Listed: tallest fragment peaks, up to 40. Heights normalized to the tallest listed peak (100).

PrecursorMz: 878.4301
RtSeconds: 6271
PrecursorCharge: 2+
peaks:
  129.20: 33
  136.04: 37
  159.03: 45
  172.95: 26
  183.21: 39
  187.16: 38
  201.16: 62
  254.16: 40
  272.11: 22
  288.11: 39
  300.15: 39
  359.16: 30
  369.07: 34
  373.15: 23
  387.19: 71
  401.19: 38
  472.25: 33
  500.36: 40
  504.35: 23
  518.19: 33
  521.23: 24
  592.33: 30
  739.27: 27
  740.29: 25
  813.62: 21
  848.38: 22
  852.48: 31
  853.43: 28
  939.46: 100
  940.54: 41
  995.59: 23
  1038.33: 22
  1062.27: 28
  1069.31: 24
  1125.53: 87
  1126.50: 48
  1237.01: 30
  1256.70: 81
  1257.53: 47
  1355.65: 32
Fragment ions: y4 (521.23), y5 +A (592.33), y6 +F (739.27), y7 +L (852.48), y8 +S (939.46), y9 +W (1125.53), y10 +M (1256.70), y11 +V (1355.65), b2 +IS (201.16), b3 +A (272.11), b4 +E (401.19), b5 +V (500.36), y1-H2O (129.20), b2-H2O (183.21), b3-H2O (254.16), a4 (373.15), immonium W (159.03), y8+i (940.54), y9+i (1126.50), y10+i (1257.53)
Call: ISAEVMWSLFAQDMK
Assignment confidence: probable, 90%
Modified residues: none; Precursor error: +4.8 ppm; Bond coverage: 10 of 14; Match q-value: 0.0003; From protein: Protein unc-13 homolog A (Unc13a, Q4KUS2); Taxon: Mus musculus; Neutral mass: 1754.846 Da

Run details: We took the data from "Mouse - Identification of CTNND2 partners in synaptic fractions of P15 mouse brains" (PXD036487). Biological source: Mus musculus. The sample: strain: Swiss; material: brain synaptic membrane fraction; time: postnatal day 15. The peptides come from proteins digested with trypsin. Spectra were recorded on Orbitrap Fusion using HCD fragmentation. Fragments were measured at unit resolution, so match them within 0.5 m/z.